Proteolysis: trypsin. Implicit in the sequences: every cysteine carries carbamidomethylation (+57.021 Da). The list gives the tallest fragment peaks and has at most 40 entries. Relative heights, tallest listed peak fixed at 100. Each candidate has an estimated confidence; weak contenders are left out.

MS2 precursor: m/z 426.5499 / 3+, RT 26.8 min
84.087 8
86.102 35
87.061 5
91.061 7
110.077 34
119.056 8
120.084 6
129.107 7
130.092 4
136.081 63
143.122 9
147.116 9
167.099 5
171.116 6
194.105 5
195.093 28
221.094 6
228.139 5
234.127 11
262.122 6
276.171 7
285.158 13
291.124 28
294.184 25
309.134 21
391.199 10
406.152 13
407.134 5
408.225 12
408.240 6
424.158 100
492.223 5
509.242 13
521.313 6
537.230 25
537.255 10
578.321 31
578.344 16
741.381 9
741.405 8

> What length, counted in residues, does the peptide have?
11 amino acid residues.

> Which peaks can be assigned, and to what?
{"y1": 147.116, "y2": 294.184, "y3": 408.225, "y4": 521.313, "y5": 578.321, "y6": 741.405, "b2": 195.093, "b3": 309.134, "b4": 424.158, "b5": 537.230, "y1-NH3": 130.092, "y2-H2O": 276.171, "y3-NH3": 391.199, "b3-H2O": 291.124, "b4-H2O": 406.152, "b4-NH3": 407.134, "a2": 167.099, "internal-GL-CO": 143.122, "internal-GL": 171.116, "internal-YG": 221.094, "internal-LN": 228.139, "internal-NF-CO": 234.127, "internal-NF": 262.122, "internal-GLN": 285.158, "Imm-F": 120.084}

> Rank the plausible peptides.
HGNDLYGLNFK
Confidence: almost certain, 99%

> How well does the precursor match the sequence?
With a calculated m/z of 426.5473, the error comes to +6.1 ppm.

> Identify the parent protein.
Outer membrane beta-barrel protein (B0X56_08200, A0A1A9GTB0, Helicobacter pylori), residues 47 to 57; the same sequence is also encoded elsewhere (other genes: 10).